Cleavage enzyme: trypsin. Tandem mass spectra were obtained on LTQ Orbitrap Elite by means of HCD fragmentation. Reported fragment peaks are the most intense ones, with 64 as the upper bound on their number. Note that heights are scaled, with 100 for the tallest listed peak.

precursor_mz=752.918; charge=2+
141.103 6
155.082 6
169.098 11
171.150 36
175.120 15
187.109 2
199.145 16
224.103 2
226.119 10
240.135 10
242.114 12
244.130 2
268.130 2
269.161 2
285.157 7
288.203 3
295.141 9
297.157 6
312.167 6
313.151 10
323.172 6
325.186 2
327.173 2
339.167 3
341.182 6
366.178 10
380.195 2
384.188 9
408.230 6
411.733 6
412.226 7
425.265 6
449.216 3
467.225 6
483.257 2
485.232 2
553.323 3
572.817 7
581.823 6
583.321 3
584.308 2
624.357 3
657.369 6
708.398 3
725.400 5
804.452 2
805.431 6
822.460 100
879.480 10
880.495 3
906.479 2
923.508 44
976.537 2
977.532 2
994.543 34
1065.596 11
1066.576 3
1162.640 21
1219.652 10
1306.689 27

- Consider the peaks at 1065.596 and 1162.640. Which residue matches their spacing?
  gap=97.044; residue=proline (P); residue mass=97.053

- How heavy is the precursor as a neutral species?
  Subtract 1.00728 from the m/z and multiply the result by 2: 1503.821 Da.

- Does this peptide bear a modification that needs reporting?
  None to report.

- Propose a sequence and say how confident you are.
  VVSGPAATPTAQHLR
How sure: 99%
Lower-ranked matches: none found

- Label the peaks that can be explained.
  141.103 -> internal PA-CO; 155.082 -> internal GP; 169.098 -> internal PA; 171.150 -> a2; 175.120 -> y1; 187.109 -> internal VS; 199.145 -> b2; 224.103 -> internal SGP-H2O; 226.119 -> internal GPA; 240.135 -> internal PAA; 242.114 -> internal SGP; 244.130 -> internal VSG; 288.203 -> y2; 297.157 -> internal GPAA; 313.151 -> internal SGPA; 325.186 -> b4-H2O; 341.182 -> internal VSGP; 408.230 -> y3-NH3; 411.733 -> y7 2+; 425.265 -> y3; 553.323 -> y4; 572.817 -> y11-H2O 2+; 581.823 -> y11 2+; 624.357 -> y5; 725.400 -> y6; 804.452 -> y7-H2O; 805.431 -> y7-NH3; 822.460 -> y7; 906.479 -> y8-NH3; 923.508 -> y8; 976.537 -> y9-H2O; 977.532 -> y9-NH3; 994.543 -> y9; 1065.596 -> y10; 1162.640 -> y11; 1219.652 -> y12; 1306.689 -> y13